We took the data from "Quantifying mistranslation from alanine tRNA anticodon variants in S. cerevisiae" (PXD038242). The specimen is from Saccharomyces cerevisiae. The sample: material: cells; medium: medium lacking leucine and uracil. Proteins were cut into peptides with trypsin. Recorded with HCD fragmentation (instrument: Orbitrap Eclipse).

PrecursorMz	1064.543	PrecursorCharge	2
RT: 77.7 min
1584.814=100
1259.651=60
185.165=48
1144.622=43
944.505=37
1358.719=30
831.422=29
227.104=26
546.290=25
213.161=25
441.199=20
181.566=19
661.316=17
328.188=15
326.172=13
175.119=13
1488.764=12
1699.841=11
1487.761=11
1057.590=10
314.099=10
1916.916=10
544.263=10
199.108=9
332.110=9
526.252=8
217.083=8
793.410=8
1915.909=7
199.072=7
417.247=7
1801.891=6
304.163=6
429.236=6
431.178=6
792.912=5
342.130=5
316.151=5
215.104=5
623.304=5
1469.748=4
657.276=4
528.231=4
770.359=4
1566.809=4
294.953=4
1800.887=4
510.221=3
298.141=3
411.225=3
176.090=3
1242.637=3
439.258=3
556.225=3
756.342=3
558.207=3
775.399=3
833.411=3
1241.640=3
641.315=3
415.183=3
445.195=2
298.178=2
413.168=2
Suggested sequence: LVDTDPEVDSIIK(+42.01)DEIER
Est. probability: 0.99
PTMs: acetylation on K13; Calculated monoisotopic mass: 2127.0583 Da; Cleavages seen: 16 of 17; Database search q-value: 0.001; From protein: Serine hydroxymethyltransferase, cytosolic (SHM2, P37291); Organism: Saccharomyces cerevisiae; Measured neutral mass: 2127.071 Da; Peptide ends: one end was not made by the enzyme; Residues whose order the peaks leave open: L1-V2
Peak labels: 175.119: y(1), 185.165: a(2), 199.072: int(DT-H2O), 199.108: int(PE-CO), 213.161: b(2), 215.104: int(VD), 217.083: int(DT), 227.104: int(PE), 298.141: int(VDT-H2O), 304.163: y(2), 314.099: int(DTD-H2O), 316.151: int(VDT), 326.172: int(PEV), 328.188: b(3), 332.110: int(DTD), 342.130: int(DPE), 411.225: b(4)-H2O, 415.183: int(K(+42.01)DE), 417.247: y(3), 429.236: b(4), 431.178: int(VDTD), 441.199: int(DPEV), 526.252: b(5)-H2O, 528.231: int(PEVDS), 544.263: b(5), 546.290: y(4), 623.304: b(6)-H2O, 641.315: b(6), 661.316: y(5), 770.359: b(7), 792.912: y(13)(2+), 793.410: y(13)(2+) 13C, 831.422: y(6), 944.505: y(7), 1057.590: y(8), 1144.622: y(9), 1241.640: y(10)-H2O, 1242.637: y(10)-H2O 13C, 1259.651: y(10), 1358.719: y(11), 1469.748: y(12)-H2O, 1487.761: y(12), 1488.764: y(12) 13C, 1566.809: y(13)-H2O, 1584.814: y(13), 1699.841: y(14), 1800.887: y(15), 1801.891: y(15) 13C, 1915.909: y(16), 1916.916: y(16) 13C